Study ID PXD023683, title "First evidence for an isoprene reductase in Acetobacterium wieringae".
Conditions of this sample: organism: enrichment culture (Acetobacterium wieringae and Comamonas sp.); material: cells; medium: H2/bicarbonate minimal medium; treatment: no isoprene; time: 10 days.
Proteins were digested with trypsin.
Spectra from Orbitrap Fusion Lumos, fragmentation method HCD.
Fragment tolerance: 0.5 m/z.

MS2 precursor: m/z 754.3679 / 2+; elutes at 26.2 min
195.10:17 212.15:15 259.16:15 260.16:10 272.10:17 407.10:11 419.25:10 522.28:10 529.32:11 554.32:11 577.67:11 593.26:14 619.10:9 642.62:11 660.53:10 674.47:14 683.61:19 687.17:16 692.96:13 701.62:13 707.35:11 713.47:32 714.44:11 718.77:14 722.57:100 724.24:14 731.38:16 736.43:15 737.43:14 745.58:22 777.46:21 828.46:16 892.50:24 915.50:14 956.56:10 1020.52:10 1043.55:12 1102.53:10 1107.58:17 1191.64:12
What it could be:
1) AAEESKDAIADM(+15.99)IK: 0.99
PTMs: oxidation on M12
Explained intensity: 40%
Bond coverage: 8 of 13
Residues whose order the peaks leave open: A8-I9, D11-K14
Explained peaks:
272.10,b3
522.28,y4
554.32,y10 2+
593.26,y5
619.10,y11 2+
674.47,y12-H2O 2+
683.61,y12 2+
713.47,b7-H2O
714.44,b7-H2O isotope
731.38,b7
745.58,prec-H2O 2+
777.46,y7
892.50,y8
915.50,b9
1020.52,y9
1107.58,y10